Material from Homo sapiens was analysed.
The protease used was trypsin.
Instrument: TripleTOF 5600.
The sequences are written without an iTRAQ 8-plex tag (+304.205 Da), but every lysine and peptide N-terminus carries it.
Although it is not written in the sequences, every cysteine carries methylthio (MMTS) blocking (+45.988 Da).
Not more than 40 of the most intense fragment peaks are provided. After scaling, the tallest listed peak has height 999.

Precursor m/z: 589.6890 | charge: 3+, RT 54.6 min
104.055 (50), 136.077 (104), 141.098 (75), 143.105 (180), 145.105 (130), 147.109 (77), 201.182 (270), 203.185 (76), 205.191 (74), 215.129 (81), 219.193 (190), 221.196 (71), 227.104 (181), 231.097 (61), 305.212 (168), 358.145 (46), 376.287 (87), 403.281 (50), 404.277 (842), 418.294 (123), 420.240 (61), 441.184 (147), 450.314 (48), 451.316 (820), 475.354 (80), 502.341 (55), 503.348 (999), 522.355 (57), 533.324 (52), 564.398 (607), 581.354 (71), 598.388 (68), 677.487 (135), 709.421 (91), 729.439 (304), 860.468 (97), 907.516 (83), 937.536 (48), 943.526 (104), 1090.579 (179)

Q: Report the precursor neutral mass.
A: By the relation M = (m/z − 1.00728) × 3, M is 1766.045 Da.

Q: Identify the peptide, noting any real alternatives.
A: VVPEMTEILK (high)

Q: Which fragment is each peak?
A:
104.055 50 Imm-M
136.077 104 ?
141.098 75 ?
143.105 180 ?
145.105 130 ?
147.109 77 ?
201.182 270 ?
203.185 76 ?
205.191 74 ?
215.129 81 ?
219.193 190 ?
221.196 71 ?
227.104 181 internal PE
231.097 61 internal TE
305.212 168 cleaved tag
358.145 46 ?
376.287 87 a1
403.281 50 ?
404.277 842 b1
418.294 123 ?
420.240 61 ?
441.184 147 ?
450.314 48 ?
451.316 820 y1
475.354 80 a2
502.341 55 ?
503.348 999 b2
522.355 57 ?
533.324 52 ?
564.398 607 y2
581.354 71 ?
598.388 68 ?
677.487 135 y3
709.421 91 ?
729.439 304 b4
860.468 97 ?
907.516 83 ?
937.536 48 ?
943.526 104 b6-H2O
1090.579 179 b7

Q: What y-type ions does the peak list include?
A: y1, y2 and y3.